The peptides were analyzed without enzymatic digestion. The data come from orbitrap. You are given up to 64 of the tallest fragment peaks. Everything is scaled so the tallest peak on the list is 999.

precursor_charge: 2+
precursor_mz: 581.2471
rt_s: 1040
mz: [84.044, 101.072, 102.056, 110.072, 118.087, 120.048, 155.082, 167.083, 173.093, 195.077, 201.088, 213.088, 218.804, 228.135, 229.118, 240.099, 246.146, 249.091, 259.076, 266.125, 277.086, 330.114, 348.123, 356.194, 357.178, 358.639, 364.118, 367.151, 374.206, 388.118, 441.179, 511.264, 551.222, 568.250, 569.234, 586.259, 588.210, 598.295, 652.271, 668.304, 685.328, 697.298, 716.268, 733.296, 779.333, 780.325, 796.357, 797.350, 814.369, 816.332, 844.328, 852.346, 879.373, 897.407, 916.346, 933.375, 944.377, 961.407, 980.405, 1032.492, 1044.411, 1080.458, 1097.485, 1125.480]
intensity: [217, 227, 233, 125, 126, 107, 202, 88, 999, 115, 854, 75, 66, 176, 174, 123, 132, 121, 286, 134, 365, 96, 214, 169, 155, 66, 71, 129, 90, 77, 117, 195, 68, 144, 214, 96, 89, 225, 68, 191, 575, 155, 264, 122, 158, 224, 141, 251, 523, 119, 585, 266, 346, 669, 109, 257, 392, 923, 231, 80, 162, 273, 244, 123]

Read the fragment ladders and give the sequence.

Given a precursor m/z of 581.2471 and a charge of 2+, the neutral mass equals 1160.480 Da.

The y ladder begins at 19.018 (water plus a proton) and is read from the C-terminus:
y1 118.087: +99.069 = V
y2 246.146: +128.059 = Q
y3 374.206: +128.060 = Q
y4 511.264: +137.058 = H
y5 598.295: +87.031 = S
y6 685.328: +87.033 = S
y7 814.369: +129.041 = E
y8 961.407: +147.038 = M(+15.99)
The last y ion falls 200.08 short of MH+, which corresponds to possibly A + E, or C + P

Take a proton (1.007) as the start and read the b series from the N-terminus:
b2 201.088: +200.081 = possibly A + E, or C + P
b3 348.123: +147.035 = M(+15.99)
b(n) 916.346: +568.223 = a gap that this step does not resolve
b(n) 1044.411: +128.065 = Q
The last b ion falls 99.07 short of MH+ minus water, which corresponds to V

Partial sequence: [gap 200.081]M(ox)ESSHQQV.

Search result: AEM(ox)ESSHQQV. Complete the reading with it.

200.081 = AE (calculated 200.080)
Calculated mass 1160.477 Da; observed 1160.480 Da.

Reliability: confident
Ions assigned:
| m/z | ion |
|---|---|
| 118.087 | y(1) +V |
| 246.146 | y(2) +Q |
| 374.206 | y(3) +Q |
| 511.264 | y(4) +H |
| 598.295 | y(5) +S |
| 685.328 | y(6) +S |
| 814.369 | y(7) +E |
| 961.407 | y(8) +M(ox) |
| 201.088 | b(2) +AE |
| 348.123 | b(3) +M(ox) |
| 916.346 | b(8) |
| 1044.411 | b(9) +Q |
| 228.135 | y(2)-H2O |
| 229.118 | y(2)-NH3 |
| 356.194 | y(3)-H2O |
| 357.178 | y(3)-NH3 |
| 668.304 | y(6)-NH3 |
| 796.357 | y(7)-H2O |
| 797.350 | y(7)-NH3 |
| 897.407 | y(8)-CH4SO |
| 944.377 | y(8)-NH3 |
| 330.114 | b(3)-H2O |
| 852.346 | b(8)-CH4SO |
| 980.405 | b(9)-CH4SO |
| 173.093 | a(2) |
| 249.091 | int(EM(ox)-CO) |
| 259.076 | int(EM(ox)-H2O) |
| 266.125 | int(HQ) |
| 277.086 | int(EM(ox)) |
| 364.118 | int(M(ox)ES) |
| 84.044 | imm(E-H2O) |
| 101.072 | imm(Q) |
| 102.056 | imm(E) |
| 110.072 | imm(H) |